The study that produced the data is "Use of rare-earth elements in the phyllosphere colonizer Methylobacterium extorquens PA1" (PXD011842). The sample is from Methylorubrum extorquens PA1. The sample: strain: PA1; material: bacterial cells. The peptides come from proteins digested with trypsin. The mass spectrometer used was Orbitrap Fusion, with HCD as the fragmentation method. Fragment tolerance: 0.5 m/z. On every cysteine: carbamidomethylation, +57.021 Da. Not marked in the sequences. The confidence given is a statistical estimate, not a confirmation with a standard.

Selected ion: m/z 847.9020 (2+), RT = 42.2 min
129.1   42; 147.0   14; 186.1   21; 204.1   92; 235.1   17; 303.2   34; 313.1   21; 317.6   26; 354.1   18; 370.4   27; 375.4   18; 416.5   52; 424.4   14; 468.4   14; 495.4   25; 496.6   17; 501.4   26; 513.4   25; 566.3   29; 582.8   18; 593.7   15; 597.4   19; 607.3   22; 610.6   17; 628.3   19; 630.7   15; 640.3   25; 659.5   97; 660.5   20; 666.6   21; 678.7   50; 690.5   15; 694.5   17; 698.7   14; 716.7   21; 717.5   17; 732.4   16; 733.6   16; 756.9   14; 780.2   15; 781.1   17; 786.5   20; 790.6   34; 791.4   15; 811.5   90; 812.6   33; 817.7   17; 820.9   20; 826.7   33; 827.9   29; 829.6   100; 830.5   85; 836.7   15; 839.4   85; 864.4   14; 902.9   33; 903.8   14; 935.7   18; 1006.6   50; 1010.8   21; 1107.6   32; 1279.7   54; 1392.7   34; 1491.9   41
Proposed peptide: DFDAGSARQESDLVGK
Match confidence: 99%
Modifications: none
Error: -0.8 ppm
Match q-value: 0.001
Neutral mass: 1693.789 Da
Order taken from the database: F2-D3, A4-S11
Ion assignments: 129.1 is y1-H2O; 147.0 is y1; 204.1 is y2; 235.1 is a2; 303.2 is y3; 416.5 is y4; 513.4 is y5-H2O; 582.8 is b11 2+; 659.5 is y13 2+; 790.6 is y15 2+; 1279.7 is b12; 1392.7 is b13; 1491.9 is b14